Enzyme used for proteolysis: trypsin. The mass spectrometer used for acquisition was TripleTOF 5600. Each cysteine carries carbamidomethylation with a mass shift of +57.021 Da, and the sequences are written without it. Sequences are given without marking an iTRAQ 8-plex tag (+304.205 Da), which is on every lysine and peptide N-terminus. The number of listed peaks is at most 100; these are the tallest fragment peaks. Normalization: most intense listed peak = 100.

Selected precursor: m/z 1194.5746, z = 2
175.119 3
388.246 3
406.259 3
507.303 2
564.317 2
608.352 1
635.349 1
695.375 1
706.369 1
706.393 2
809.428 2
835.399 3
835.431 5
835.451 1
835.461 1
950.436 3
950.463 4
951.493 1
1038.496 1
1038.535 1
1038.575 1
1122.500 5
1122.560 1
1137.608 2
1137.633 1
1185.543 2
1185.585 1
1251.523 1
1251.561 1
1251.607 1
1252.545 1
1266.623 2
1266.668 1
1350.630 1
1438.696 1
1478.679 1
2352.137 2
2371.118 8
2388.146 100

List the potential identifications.
TTTSNTQVEGDDEAAFLER, very strong

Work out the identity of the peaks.
175.12  y1
406.26  b1
507.30  b2
564.32  y4
608.35  b3
635.35  y5
695.38  b4
706.39  y6
809.43  b5
835.43  y7
950.46  y8
1038.54  b7
1122.50  y10
1137.61  b8
1185.59  precursor-H2O 2+
1251.56  y11
1266.67  b9
1350.63  y12
1438.70  b11
1478.68  y13
2388.15  precursor

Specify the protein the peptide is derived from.
Caldesmon 1 (CALD1, A0ABI7WYJ1), residues 151 to 169.